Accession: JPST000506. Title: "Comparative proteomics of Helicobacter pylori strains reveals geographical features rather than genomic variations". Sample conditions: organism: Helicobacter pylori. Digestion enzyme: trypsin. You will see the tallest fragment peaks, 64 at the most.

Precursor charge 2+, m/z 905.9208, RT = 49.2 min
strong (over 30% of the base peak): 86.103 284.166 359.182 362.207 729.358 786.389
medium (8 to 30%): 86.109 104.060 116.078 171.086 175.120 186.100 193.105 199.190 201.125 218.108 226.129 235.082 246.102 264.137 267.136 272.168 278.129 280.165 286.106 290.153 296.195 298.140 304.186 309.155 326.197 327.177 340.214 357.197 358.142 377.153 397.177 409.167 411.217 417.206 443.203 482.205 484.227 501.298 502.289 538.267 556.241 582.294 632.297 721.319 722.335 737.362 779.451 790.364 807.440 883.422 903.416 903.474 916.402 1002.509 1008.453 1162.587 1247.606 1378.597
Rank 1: TSLMMNMVLSALNDDR
Conf.: 90%
Lower-ranked matches: nothing close
Chemical formula: C73H127N21O26S3; Monoisotopic mass: 1809.8423 Da; Precursor error: -8.4 ppm; Matched intensity: 11%; Bonds covered: 5 of 15; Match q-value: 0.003; Protein's organism: Helicobacter pylori; Precursor neutral mass: 1809.827 Da; Residues whose order the peaks leave open: T1-M5, N6-M7, V8-L9, S10-A11, L12-D15
What each peak is:
y(1) 175.12
b(3)-H2O 284.17
y(5) 632.30
y(7) 790.36
y(9) 1002.51
y(11) 1247.61